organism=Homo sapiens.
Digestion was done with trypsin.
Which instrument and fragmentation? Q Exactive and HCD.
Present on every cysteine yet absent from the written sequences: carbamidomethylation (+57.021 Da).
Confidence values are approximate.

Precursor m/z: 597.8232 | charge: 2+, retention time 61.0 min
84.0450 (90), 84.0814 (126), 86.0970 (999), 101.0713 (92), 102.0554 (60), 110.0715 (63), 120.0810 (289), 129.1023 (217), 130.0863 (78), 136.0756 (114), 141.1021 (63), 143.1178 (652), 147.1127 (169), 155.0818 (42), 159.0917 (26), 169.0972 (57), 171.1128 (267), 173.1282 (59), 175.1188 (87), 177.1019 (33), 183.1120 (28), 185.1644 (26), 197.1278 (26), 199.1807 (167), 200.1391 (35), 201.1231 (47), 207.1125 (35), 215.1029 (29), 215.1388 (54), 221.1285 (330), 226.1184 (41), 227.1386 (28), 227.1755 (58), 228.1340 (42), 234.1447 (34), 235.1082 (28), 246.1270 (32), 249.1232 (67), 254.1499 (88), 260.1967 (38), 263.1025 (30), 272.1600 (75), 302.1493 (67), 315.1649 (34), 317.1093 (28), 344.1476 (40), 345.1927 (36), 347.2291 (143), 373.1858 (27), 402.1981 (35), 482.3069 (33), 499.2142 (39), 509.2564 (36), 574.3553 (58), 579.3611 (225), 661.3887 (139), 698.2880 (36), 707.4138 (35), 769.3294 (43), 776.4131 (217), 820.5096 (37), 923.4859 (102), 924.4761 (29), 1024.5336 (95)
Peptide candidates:
#1 GITFDSGGISIK (very high)
Mods: none
Elemental formula: C53H87N13O18
Precursor error: +2.2 ppm
Matched intensity: 70%
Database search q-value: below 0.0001
From protein: Cytosol aminopeptidase (LAP3, P28838)
Taxon: Homo sapiens
Order not fixed by the main ion series: G1-I2, G7-I9
Peak identities:
m/z 84.08: immonium K-NH3
m/z 86.10: immonium L/I
m/z 120.08: immonium F
m/z 129.10: y1-H2O
m/z 130.09: y1-NH3
m/z 143.12: a2
m/z 147.11: y1
m/z 171.11: b2
m/z 173.13: int(IS-CO)
m/z 183.11: int(IS-H2O)
m/z 197.13: int(IT-H2O)
m/z 201.12: int(IS)
m/z 215.14: int(IT)
m/z 221.13: int(TF-CO)
m/z 228.13: int(GGI)
m/z 235.11: int(FD-CO)
m/z 249.12: int(TF)
m/z 254.15: b3-H2O
m/z 260.20: y2
m/z 263.10: int(FD)
m/z 272.16: b3
m/z 315.16: int(SGGI)
m/z 317.11: int(DSGG)
m/z 347.23: y3
m/z 574.36: y6
m/z 661.39: y7
m/z 776.41: y8
m/z 923.49: y9
m/z 1024.53: y10